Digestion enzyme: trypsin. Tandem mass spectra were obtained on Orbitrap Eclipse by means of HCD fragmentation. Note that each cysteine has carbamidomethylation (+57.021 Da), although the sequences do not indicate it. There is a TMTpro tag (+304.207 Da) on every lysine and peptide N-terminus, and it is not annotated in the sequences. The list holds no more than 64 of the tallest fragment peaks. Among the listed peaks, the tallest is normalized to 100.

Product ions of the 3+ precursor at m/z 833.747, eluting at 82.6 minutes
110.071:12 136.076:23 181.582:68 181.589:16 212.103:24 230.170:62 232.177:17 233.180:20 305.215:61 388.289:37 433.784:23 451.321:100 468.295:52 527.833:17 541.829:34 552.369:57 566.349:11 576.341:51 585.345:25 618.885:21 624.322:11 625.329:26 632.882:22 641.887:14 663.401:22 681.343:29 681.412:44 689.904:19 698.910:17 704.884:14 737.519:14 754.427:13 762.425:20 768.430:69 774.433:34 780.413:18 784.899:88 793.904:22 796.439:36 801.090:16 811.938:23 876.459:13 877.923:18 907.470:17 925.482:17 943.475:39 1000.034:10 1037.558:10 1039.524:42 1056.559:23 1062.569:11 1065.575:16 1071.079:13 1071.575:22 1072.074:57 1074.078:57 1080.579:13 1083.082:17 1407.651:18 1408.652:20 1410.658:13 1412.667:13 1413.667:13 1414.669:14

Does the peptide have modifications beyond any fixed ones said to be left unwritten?
Yes, record phosphorylation on S3 and phosphorylation on S5.

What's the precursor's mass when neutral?
Evaluating 3 × (m/z − 1.00728) gives 2498.219 Da.

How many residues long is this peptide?
Its length is 12 residues.

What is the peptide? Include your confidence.
KES(+79.97)FS(+79.97)INEDETK
ID confidence: secure, 99%
Alternative assignments: none

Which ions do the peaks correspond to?
451.321 (y1), 552.369 (y2), 681.412 (y3), 796.439 (y4), 925.482 (y5), 1039.524 (y6), 737.519 (b1), 433.784 (b2(2+)), 663.401 (y3-H2O), 907.470 (y5-H2O), 468.295 (b3-H3PO4(2+)), 541.829 (b4-H3PO4(2+)), 625.329 (b5-H3PO4(2+)), 801.090 (precursor-H3PO4(3+)), 305.215 (tag ion)

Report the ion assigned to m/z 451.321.
The signal at m/z 451.321 corresponds to y1, namely the last residue (K), charge 1+.